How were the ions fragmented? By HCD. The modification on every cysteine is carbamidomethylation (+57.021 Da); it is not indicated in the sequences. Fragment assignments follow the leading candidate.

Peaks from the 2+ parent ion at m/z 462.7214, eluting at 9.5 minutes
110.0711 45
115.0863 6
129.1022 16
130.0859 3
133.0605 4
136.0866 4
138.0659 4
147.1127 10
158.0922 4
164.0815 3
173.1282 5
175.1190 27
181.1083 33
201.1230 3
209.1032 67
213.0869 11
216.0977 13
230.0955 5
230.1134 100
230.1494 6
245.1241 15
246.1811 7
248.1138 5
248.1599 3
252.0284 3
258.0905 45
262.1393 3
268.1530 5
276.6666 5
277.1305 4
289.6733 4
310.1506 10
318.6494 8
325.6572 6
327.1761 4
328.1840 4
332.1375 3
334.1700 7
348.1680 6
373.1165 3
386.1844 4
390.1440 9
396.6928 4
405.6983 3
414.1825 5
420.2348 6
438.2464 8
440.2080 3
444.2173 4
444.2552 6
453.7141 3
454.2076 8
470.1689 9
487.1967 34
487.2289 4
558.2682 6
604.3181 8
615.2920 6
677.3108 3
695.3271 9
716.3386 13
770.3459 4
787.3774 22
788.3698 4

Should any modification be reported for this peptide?
Negative.

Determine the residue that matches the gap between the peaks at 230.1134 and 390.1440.
Spacing 160.0306 -> cysteine (C) with carbamidomethylation, residue mass 160.0306.

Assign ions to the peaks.
133.0605 -> y1 +N, 230.1134 -> y2 +P, 390.1440 -> y3 +C, 487.1967 -> y4 +P, 615.2920 -> y5 +K, 716.3386 -> y6 +T, 787.3774 -> y7 +A, 209.1032 -> b2 +HA, 310.1506 -> b3 +T, 438.2464 -> b4 +K, 268.1530 -> b5^2 +P, 695.3271 -> b6 +C, 348.1680 -> b6^2, 396.6928 -> b7^2 +P, 213.0869 -> y2-17, 373.1165 -> y3-17, 470.1689 -> y4-17, 770.3459 -> y7-17, 420.2348 -> b4-18, 181.1083 -> a2, 453.7141 -> precursor-18^2, 454.2076 -> precursor-17^2, 230.0955 -> internal PC-28, 230.1494 -> internal TK, 258.0905 -> internal PC, 386.1844 -> internal KPC, 110.0711 -> Imm-H

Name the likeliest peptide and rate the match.
HATKPCPN (confidence 0.99)

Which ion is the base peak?
m/z 230.1134 corresponds to y2, i.e. the last 2 residues (PN), charge 1+.